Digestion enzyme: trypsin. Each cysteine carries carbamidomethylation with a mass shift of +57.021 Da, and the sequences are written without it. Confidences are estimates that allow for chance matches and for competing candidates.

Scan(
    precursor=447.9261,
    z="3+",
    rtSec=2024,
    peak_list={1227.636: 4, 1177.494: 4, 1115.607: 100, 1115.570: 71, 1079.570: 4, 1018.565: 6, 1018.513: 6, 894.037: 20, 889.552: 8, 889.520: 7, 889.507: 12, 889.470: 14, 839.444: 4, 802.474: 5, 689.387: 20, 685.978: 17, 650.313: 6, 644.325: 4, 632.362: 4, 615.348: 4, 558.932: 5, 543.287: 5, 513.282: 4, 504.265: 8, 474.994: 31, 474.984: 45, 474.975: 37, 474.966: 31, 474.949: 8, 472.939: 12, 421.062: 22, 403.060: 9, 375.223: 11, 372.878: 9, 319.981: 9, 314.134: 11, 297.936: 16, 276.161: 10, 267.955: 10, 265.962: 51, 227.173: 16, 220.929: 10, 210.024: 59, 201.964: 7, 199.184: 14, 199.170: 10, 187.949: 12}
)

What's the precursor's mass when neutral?
1340.756 Da, calculated as (m/z − 1.00728) × 3.

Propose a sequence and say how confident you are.
IIPESIGKEVEK
Match probability: 0.99

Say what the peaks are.
199.184: a2, 227.173: b2, 314.134: int(PES), 375.223: y3, 504.265: y4, 632.362: y5, 689.387: y6, 802.474: y7, 889.507: y8, 1115.607: y10

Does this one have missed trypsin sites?
Missed cleavage count: 1; located after K8.